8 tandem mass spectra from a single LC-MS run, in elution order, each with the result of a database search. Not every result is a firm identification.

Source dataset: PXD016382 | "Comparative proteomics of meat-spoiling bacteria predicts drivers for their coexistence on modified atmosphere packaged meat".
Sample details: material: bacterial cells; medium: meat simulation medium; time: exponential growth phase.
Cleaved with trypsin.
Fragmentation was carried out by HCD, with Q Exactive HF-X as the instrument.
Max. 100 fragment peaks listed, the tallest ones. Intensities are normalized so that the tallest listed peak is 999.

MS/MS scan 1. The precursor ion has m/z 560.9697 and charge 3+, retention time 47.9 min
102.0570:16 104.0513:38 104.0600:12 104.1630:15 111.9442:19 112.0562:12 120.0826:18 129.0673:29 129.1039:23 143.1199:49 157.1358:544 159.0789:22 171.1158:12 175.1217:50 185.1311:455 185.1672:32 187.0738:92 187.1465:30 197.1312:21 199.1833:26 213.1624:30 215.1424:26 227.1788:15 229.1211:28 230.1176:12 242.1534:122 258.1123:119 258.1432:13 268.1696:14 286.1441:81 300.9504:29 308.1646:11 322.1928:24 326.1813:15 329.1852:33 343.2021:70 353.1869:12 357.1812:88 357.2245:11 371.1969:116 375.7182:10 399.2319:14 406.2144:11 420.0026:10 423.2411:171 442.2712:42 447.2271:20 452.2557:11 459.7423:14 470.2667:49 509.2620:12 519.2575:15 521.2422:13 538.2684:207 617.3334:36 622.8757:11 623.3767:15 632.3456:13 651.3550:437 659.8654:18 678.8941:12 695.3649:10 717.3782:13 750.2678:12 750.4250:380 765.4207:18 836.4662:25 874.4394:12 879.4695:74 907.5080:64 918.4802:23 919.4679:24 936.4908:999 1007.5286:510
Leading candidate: LDKFFNVGQLSEQR
Probability correct: 75%
Alternatives: LDKFFVNGQLSEQR, 10%
Peak assignments, assuming the first:
175.12	y1
519.26	y4
632.35	y5
229.12	b2
651.36	b5
326.18	b5²⁺
308.16	y5-NH3²⁺
102.06	Imm-E
120.08	Imm-F
Probably co-isolated: IAGEVLDTFR/2 at m/z 560.81, with b2 185.13, b3 242.15, y2 322.19, b4 371.20, y3 423.24, b5 470.27, y4 538.27, y6 750.43, y7 879.47, y8 936.49, y9 1007.53

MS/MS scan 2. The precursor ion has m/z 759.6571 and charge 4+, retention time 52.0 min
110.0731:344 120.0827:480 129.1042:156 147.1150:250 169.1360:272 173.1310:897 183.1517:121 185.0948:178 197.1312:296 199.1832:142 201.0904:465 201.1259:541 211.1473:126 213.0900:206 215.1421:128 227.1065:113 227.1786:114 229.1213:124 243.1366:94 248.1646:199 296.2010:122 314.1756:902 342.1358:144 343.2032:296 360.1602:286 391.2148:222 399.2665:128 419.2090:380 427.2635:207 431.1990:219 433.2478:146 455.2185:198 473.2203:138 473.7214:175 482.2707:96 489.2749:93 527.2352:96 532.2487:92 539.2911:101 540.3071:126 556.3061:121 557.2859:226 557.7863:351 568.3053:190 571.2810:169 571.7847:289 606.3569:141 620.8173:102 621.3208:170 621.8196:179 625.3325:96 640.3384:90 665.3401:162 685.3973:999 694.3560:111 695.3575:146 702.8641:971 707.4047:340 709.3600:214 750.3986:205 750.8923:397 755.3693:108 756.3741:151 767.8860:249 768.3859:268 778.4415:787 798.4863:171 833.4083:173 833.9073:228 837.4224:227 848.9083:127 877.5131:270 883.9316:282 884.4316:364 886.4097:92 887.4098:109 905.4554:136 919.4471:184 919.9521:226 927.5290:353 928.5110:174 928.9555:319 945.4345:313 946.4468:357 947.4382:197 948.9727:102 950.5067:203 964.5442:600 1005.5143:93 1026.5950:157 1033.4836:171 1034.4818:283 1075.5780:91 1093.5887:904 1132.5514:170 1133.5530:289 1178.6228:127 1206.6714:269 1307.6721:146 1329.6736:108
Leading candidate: SLLDNSPQIAHKYEGDQLVELPVENVK
Probability correct: 90%
Peak assignments:
147.12	y1
489.27	y4
685.40	y6
343.20	y6²⁺
798.49	y7
927.53	y8
1026.60	y9
201.13	b2
948.97	b17²⁺
1005.51	b18²⁺
129.10	y1-H2O
296.20	b3-H2O
709.36	b7-H2O
837.42	b8-H2O
950.51	b9-H2O
173.13	a2
539.29	int PVENV
110.07	Imm-H
Probably co-isolated: AELIESVATSTGLTK/2 at m/z 760.43, with b2 201.09, y2 248.16, b3 314.18, b4 427.26, b5 556.31, y6 606.36, y7 707.40, y8 778.44, y9 877.51, y10 964.54, y11 1093.59, y12 1206.67

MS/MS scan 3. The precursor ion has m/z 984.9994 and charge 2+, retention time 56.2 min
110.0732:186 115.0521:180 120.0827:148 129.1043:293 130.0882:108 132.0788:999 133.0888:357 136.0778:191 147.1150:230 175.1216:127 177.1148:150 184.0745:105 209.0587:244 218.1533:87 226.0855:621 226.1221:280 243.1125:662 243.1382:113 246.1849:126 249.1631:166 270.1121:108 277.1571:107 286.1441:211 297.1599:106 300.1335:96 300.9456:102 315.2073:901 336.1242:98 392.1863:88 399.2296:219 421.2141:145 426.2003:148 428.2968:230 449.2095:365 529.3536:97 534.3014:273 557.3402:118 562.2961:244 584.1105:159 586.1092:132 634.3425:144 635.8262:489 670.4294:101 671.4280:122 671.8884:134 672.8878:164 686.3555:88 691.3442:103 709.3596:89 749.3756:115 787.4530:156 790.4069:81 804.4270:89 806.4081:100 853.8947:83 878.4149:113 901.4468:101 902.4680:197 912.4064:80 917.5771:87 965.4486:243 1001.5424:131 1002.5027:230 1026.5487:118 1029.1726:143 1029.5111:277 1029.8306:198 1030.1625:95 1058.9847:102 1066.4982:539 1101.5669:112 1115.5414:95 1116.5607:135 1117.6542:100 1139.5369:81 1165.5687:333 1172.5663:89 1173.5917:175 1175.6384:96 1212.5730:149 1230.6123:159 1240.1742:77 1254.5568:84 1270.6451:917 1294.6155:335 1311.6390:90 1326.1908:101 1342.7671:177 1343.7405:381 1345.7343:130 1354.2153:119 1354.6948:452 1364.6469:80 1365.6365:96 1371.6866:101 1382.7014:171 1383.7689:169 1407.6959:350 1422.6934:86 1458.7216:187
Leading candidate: IYDGILEVTSEDALGM[+15.9949]AR
Probability correct: 99%
Peak assignments:
175.12	y1
634.34	y6
749.38	y7
878.41	y8
965.45	y9
1066.50	y10
1165.57	y11
1294.62	y12
1407.70	y13
277.16	b2
392.19	b3
449.21	b4
562.30	b5
804.43	b7
901.45	y9-CH4SO
1002.50	y10-CH4SO
1101.57	y11-CH4SO
1230.61	y12-CH4SO
249.16	a2
421.21	a4
534.30	a5
136.08	Imm-Y

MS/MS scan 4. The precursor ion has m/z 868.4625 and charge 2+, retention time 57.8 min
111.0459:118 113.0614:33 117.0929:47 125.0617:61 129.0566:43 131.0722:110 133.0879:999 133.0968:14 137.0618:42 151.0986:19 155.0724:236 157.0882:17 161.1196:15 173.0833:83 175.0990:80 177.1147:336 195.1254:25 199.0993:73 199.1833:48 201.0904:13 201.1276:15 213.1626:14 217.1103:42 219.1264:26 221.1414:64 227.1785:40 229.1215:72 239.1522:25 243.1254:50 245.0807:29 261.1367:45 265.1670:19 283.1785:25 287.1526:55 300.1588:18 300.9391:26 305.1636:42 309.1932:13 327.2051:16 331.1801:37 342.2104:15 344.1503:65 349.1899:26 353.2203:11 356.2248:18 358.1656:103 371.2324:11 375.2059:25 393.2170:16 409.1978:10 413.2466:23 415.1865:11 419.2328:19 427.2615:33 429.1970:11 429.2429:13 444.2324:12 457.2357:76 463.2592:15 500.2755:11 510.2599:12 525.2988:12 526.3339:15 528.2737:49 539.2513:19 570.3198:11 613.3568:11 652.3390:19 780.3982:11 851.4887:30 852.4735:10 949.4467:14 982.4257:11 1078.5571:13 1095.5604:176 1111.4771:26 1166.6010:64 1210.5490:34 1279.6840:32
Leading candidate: IDEVLAPFAQLNYDK
Probability correct: 90%
Peak assignments:
539.25	y4
652.34	y5
780.40	y6
1095.56	y9
1166.60	y10
1279.68	y11
229.12	b2
358.17	b3
457.24	b4
570.32	b5
201.13	a2
429.24	a4
Probably co-isolated: LIEAVVETDEDLMMK/2 at m/z 868.44, with b2 227.18, b3 356.22, y3 409.20, b4 427.26, b5 526.33, y9 1111.48, y10 1210.55

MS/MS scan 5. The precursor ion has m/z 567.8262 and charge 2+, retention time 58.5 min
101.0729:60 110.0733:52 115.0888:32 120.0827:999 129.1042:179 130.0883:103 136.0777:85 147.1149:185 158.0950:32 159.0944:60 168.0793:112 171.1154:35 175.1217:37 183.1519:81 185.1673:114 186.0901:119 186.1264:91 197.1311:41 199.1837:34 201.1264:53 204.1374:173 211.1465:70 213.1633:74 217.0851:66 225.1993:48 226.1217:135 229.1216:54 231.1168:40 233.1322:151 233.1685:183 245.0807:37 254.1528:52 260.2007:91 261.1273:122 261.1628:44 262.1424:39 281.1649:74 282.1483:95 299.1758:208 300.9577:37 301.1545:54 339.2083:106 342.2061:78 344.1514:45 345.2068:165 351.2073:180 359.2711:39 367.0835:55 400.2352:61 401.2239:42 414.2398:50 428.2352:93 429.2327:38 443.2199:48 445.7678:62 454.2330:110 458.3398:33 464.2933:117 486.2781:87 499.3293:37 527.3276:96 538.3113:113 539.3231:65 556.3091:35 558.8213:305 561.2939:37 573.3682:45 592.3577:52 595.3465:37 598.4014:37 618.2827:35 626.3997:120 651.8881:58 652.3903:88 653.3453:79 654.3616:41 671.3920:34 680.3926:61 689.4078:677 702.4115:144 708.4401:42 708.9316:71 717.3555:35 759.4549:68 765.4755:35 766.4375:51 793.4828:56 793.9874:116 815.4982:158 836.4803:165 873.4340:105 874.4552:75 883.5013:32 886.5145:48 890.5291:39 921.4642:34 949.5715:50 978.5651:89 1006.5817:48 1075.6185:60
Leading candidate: QGLFPQLFGK
Probability correct: 99%
Peak assignments:
147.11	y1
204.14	y2
351.21	y3
464.29	y4
592.36	y5
689.41	y6
345.21	y6²⁺
836.48	y7
949.57	y8
1006.58	y9
186.09	b2
299.18	b3
129.10	y1-H2O
130.09	y1-NH3
186.13	y2-H2O
168.08	b2-H2O
281.16	b3-H2O
282.15	b3-NH3
428.24	b4-H2O
653.35	b6-H2O
766.44	b7-H2O
101.07	a1
158.10	a2
558.82	precursor-H2O²⁺
171.12	int GL
226.12	int PQ
233.17	int LF-CO
261.16	int LF
339.21	int PQL
486.28	int LFPQ
120.08	Imm-F

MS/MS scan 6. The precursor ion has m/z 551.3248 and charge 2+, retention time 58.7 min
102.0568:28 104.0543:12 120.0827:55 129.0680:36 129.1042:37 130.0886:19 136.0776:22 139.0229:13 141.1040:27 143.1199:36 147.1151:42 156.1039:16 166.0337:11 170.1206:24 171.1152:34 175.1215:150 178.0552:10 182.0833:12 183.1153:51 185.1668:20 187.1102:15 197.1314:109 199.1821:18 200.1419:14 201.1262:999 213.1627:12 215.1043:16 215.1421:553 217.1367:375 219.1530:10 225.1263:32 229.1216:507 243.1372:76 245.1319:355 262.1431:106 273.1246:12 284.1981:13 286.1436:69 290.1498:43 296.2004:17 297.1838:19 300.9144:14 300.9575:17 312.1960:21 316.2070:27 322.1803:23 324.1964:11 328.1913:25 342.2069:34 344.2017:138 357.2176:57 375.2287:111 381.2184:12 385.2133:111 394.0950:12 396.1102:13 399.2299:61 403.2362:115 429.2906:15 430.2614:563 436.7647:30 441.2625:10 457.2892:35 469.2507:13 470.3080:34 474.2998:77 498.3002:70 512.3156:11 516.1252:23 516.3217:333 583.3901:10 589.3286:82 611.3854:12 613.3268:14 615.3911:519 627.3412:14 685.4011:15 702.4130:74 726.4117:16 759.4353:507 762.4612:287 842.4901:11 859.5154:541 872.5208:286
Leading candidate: EIPFVLLDR
Probability correct: 99%
Peak assignments:
175.12	y1
290.15	y2
403.24	y3
516.32	y4
615.39	y5
762.46	y6
859.52	y7
430.26	y7²⁺
243.14	b2
273.12	y2-NH3
842.49	y7-NH3
225.13	b2-H2O
322.18	b3-H2O
469.25	b4-H2O
102.06	a1
215.14	a2
312.20	a3
185.17	int VL-CO
213.16	int VL
217.14	int PF-CO
245.13	int PF
344.20	int PFV
457.29	int IPFV
685.40	int PFVLLD
120.08	Imm-F
Probably co-isolated: DLLGLDVIDK/2 at m/z 550.81, with y1 147.12, b2 229.12, y2 262.14, b3 342.21, y3 375.23, b4 399.23, y4 474.30, b5 512.32, y5 589.33, b6 627.34, y6 702.41, b7 726.41, y7 759.44, y8 872.52

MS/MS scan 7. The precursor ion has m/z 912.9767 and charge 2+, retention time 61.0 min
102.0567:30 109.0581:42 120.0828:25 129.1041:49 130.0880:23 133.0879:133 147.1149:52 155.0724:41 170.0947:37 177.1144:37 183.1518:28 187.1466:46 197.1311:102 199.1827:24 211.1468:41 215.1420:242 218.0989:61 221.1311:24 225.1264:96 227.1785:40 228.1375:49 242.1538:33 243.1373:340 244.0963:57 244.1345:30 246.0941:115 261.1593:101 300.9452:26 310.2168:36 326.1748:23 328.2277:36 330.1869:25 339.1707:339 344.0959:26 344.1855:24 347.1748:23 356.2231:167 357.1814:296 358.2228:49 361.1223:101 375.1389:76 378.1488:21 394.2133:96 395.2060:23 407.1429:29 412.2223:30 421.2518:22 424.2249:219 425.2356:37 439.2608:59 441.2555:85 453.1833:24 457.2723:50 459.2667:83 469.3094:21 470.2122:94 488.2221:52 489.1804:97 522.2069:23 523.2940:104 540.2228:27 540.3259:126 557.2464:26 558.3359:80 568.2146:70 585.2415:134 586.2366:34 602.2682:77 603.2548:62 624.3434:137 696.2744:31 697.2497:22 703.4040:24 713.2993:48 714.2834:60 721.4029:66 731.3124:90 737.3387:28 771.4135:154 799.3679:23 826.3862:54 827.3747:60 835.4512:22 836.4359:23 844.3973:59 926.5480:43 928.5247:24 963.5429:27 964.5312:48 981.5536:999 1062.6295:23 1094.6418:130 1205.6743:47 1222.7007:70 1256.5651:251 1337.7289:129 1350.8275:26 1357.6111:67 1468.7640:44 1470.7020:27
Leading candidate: ELNMDQIPIFTVYNK
Probability correct: 99%
Peak assignments:
147.11	y1
261.16	y2
424.22	y3
523.29	y4
624.34	y5
771.41	y6
981.55	y8
1094.64	y9
1222.70	y10
1337.73	y11
1468.76	y12
243.14	b2
357.18	b3
488.22	b4
603.25	b5
731.31	b6
844.40	b7
129.10	y1-H2O
130.09	y1-NH3
244.13	y2-NH3
963.54	y8-H2O
964.53	y8-NH3
1205.67	y10-NH3
225.13	b2-H2O
339.17	b3-H2O
470.21	b4-H2O
585.24	b5-H2O
713.30	b6-H2O
714.28	b6-NH3
826.39	b7-H2O
827.37	b7-NH3
102.06	a1
215.14	a2
183.15	int IP-CO
211.15	int IP
218.10	int NM-CO
228.14	int LN
242.15	int QI
244.10	int DQ
246.09	int NM
361.12	int NMD
375.14	int MDQ
459.27	int PIFT
489.18	int NMDQ
558.34	int PIFTV
721.40	int PIFTVY
120.08	Imm-F

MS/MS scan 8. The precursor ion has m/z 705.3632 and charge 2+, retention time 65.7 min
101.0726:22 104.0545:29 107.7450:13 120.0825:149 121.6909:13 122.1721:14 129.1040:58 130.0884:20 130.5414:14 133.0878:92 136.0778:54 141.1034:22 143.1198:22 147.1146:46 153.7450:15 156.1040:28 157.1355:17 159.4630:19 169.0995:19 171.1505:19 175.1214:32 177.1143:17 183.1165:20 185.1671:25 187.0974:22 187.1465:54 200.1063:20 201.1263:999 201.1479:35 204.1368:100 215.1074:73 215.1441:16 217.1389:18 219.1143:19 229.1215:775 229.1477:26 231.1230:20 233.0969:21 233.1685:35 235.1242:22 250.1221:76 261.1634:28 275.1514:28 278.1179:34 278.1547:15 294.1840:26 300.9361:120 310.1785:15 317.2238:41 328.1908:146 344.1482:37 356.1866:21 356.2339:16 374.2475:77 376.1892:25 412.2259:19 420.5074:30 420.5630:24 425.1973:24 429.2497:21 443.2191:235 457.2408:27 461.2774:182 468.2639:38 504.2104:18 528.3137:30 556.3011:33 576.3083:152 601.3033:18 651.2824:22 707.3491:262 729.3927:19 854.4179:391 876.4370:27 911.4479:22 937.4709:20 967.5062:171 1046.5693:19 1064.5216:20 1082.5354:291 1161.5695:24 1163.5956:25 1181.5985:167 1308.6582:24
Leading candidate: DIVDLFMDSGLGK
Probability correct: 99%
Peak assignments:
147.11	y1
204.14	y2
317.22	y3
374.25	y4
461.28	y5
576.31	y6
707.35	y7
854.42	y8
967.51	y9
1082.54	y10
1181.60	y11
229.12	b2
328.19	b3
443.22	b4
556.30	b5
129.10	y1-H2O
130.09	y1-NH3
356.23	y4-H2O
1064.52	y10-H2O
1163.60	y11-H2O
310.18	b3-H2O
201.13	a2
215.11	int VD
233.17	int LF-CO
261.16	int LF
376.19	int DLF
104.05	Imm-M
120.08	Imm-F